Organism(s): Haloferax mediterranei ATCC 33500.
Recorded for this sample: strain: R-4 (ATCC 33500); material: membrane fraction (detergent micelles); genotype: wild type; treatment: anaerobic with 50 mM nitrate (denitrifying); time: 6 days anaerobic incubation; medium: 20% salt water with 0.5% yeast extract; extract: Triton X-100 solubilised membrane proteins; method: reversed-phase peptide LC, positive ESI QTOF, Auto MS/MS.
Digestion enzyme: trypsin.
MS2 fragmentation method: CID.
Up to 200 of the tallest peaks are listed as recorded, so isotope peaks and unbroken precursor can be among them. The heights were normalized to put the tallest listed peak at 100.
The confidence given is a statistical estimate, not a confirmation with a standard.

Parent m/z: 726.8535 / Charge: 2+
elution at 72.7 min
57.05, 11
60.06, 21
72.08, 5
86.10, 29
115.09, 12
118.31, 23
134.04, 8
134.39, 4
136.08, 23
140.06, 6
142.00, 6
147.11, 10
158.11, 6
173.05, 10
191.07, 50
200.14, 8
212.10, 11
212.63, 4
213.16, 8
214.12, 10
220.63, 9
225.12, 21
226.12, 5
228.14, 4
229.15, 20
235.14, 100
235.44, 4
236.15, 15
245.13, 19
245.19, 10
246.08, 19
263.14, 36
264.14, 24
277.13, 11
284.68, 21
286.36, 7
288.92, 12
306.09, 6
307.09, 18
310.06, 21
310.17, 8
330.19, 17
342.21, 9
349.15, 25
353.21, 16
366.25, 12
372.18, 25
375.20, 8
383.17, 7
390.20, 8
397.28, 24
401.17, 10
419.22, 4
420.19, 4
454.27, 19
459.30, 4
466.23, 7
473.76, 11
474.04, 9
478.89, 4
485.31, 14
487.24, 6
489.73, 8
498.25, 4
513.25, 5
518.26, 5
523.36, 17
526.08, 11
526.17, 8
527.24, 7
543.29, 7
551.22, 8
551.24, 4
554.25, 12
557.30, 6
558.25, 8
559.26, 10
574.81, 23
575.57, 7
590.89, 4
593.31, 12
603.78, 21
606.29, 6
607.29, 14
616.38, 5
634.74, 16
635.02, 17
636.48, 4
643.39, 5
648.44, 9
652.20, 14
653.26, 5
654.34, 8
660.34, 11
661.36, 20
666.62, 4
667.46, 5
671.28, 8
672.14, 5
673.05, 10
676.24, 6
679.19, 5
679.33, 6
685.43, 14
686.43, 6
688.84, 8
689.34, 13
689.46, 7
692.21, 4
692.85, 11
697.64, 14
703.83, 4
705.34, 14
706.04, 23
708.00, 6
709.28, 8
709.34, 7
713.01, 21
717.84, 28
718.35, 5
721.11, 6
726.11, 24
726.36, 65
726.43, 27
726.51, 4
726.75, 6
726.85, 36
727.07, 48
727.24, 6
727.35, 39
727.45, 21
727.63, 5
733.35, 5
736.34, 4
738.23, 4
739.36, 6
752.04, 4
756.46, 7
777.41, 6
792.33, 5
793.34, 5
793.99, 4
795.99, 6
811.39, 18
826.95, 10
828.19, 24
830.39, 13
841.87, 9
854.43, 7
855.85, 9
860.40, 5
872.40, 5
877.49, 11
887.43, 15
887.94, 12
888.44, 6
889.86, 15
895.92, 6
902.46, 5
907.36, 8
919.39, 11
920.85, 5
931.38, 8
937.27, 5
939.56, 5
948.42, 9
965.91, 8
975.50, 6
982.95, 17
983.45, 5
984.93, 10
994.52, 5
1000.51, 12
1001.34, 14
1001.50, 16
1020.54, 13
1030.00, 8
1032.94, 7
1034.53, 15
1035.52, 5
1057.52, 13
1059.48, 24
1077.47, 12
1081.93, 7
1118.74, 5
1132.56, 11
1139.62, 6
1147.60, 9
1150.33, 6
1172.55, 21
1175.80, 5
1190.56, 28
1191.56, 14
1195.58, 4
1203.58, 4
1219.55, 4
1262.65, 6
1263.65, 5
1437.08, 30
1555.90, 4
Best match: YVLERPFELDGD
Probability correct: 99%
Other candidates: nothing close
PTMs: none; Calculated monoisotopic mass: 1451.6933 Da; Mass error: -0.6 ppm; Share of listed intensity explained: 23%; Cleavages seen: 7 of 11; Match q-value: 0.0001; Residues the ladder does not order: Y1-V2, E4-R5, P6-E8
Peak annotations: 134.04 y1+, 191.07 y2+, 306.09 y3+, 792.33 y7+, 1077.47 y9+, 1190.56 y10+, 263.14 b2+, 661.36 b5+, 1034.53 b8+, 1147.60 b9+, 1262.65 b10+, 660.34 b11++, 173.05 y2-H2O+, 401.17 y4-H2O+, 1059.48 y9-H2O+, 1172.55 y10-H2O+, 245.13 b2-H2O+, 235.14 a2+, 717.84 precursor-H2O++, 726.85 precursor++, 390.20 internal FEL, 72.08 immonium V, 86.10 immonium L/I, 136.08 immonium Y, 236.15 a2+ isotope, 1035.52 b8+ isotope, 1191.56 y10+ isotope, 1263.65 b10+ isotope